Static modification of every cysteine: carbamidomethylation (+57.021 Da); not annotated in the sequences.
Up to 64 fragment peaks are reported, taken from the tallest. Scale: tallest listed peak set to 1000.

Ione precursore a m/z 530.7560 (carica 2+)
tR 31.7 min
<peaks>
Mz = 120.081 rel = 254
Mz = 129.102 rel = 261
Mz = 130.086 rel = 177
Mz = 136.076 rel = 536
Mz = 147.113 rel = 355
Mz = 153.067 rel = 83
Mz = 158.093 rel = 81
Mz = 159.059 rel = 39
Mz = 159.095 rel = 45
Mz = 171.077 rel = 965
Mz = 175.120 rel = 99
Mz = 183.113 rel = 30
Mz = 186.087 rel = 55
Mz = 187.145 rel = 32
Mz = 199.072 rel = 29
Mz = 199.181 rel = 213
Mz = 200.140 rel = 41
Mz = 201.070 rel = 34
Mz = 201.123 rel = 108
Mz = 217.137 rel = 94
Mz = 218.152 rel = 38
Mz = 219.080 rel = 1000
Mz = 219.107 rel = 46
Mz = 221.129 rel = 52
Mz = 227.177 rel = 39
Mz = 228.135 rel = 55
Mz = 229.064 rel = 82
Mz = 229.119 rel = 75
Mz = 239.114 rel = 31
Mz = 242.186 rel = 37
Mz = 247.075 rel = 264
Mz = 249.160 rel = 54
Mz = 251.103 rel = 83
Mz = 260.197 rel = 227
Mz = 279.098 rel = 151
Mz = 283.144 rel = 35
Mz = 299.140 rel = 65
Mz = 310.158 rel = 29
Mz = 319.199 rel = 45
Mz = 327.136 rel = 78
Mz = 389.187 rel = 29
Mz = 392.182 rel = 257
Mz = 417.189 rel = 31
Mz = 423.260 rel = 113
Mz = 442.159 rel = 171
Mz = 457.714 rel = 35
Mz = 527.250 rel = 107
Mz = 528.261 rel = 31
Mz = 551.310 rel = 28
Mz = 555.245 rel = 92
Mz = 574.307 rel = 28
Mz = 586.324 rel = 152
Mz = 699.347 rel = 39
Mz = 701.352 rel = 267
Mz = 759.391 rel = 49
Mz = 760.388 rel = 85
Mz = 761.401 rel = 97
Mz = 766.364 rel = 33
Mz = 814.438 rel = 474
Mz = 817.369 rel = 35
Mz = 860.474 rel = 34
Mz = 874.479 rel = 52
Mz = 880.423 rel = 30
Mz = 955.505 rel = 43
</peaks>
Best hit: DMLDYYIK
Match probability: 99%
Modifications: none; Share of listed intensity explained: 60%; Residues whose order the peaks leave open: D1-M2
Matched peaks: a2 (219.080); immonium Y (136.076); y6 (814.438); y1 (147.113); y5 (701.352); b2 (247.075); y1-H2O (129.102); internal LDY (392.182); y2 (260.197); y1-NH3 (130.086); internal DYY (442.159); y4 (586.324); internal DY (279.098); y3 (423.260); internal LD-CO (201.123); internal LDYY (555.245); internal DY-CO (251.103); b2-H2O (229.064); internal YY (327.136); internal LD (229.119); internal YY-CO (299.140); y2-H2O (242.186)

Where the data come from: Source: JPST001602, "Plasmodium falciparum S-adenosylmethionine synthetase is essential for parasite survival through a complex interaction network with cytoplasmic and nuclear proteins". Experimental condition: organism: Plasmodium falciparum; strain: NF54; extract: streptavidin pull-down of biotinylated proteins; method: nanoLC-MS/MS Orbitrap Exploris 480 DDA positive mode. Cleaved with trypsin. Fragmentation | HCD.